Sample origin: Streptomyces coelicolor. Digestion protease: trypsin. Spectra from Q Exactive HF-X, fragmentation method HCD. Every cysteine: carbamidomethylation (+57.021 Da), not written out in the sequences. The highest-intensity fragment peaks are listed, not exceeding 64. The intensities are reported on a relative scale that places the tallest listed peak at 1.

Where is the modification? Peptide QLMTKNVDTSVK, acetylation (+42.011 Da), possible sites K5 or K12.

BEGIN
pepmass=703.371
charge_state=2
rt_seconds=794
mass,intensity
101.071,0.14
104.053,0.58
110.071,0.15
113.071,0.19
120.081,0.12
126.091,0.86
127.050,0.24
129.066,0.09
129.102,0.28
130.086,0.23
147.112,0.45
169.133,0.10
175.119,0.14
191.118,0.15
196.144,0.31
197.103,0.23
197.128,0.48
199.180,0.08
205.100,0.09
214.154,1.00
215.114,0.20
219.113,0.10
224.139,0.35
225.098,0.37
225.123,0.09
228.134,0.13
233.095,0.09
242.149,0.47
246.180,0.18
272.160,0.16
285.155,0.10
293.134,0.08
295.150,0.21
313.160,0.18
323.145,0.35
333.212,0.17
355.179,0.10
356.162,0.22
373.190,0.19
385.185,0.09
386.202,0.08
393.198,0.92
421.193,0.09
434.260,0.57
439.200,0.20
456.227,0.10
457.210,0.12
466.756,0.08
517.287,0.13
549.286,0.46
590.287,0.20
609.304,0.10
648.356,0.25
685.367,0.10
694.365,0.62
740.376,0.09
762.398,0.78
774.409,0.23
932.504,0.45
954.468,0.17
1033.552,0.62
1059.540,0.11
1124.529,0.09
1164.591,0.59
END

Position of the modification: K5. Written out: QLMTK[Acetyl]NVDTSVK. The observation of y4 at 434.260, y5 at 549.286 and y7 at 762.398 is consistent with K5 and inconsistent with K12.

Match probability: 0.99
Annotation: 101.071 = a1; 104.053 = immonium M; 126.091 = immonium K(ac)-NH3; 129.102 = y1-H2O; 130.086 = y1-NH3; 147.112 = y1; 205.100 = int MT-CO; 214.154 = a2; 224.139 = b2-H2O; 225.123 = b2-NH3; 233.095 = int MT; 242.149 = b2; 246.180 = y2; 272.160 = int TK[Acetyl]; 285.155 = int K[Acetyl]N; 333.212 = y3; 355.179 = b3-H2O; 356.162 = b3-NH3; 373.190 = b3; 386.202 = int TK[Acetyl]N; 434.260 = y4; 456.227 = b4-H2O; 457.210 = b4-NH3; 466.756 = y8²⁺; 549.286 = y5; 648.356 = y6; 694.365 = precursor-H2O²⁺; 740.376 = b6-H2O; 762.398 = y7; 932.504 = y8; 954.468 = b8-H2O; 1033.552 = y9; 1164.591 = y10